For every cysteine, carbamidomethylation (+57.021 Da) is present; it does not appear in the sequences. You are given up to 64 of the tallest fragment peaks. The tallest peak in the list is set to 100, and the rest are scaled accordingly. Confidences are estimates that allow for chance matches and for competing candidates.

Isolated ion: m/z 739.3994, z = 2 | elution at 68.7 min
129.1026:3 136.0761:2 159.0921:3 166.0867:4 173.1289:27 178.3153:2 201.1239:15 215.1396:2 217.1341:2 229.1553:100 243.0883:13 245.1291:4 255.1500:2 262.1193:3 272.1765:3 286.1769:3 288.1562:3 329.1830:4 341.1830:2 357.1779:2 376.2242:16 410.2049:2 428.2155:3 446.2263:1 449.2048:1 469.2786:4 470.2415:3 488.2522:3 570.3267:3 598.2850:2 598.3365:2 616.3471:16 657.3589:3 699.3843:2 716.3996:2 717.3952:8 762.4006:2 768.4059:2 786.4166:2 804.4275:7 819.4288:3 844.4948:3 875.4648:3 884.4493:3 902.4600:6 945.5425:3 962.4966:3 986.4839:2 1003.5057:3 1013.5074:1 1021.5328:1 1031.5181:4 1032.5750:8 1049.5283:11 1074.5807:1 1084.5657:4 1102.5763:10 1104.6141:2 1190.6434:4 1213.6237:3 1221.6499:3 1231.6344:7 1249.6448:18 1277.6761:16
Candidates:
#1 TVSSASTKGPSVFPL, probability 0.99
Chemical formula: C66H108N16O22 | Theoretical neutral mass: 1476.7824 Da | Precursor error: +1.2 ppm | Intensity explained: 65% | Backbone bonds with an ion: 10 of 14 | Protein match: Immunoglobulin gamma-1 heavy chain (P0DOX5) | Residues: 116-130 | Protein's organism: Homo sapiens | Observed mass: 1476.784 Da | Order not fixed by the main ion series: T1-V2, S4-A5, P10-S11, P14-L15
Peak annotations:
a2	173.1289
b2	201.1239
FP-28 internal	217.1341
y2	229.1553
FP internal	245.1291
b3	288.1562
GPSV internal	341.1830
b4-18	357.1779
y3	376.2242
b5-18	428.2155
b5	446.2263
y7	716.3996
b8	762.4006
b9	819.4288
y8	844.4948
y9	945.5425
b11-17	986.4839
b11	1003.5057
y10	1032.5750
a12	1074.5807
b12-18	1084.5657
b12	1102.5763
y12	1190.6434
a13	1221.6499
b13-18	1231.6344
b13	1249.6448
y13	1277.6761

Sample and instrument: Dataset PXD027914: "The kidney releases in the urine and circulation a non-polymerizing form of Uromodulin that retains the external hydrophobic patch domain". The sample originates from Homo sapiens. Sample conditions: method: Orbitrap Fusion Lumos, chymotrypsin digest, EThcD. The proteins were cleaved with chymotrypsin. The peptide ions were fragmented by HCD.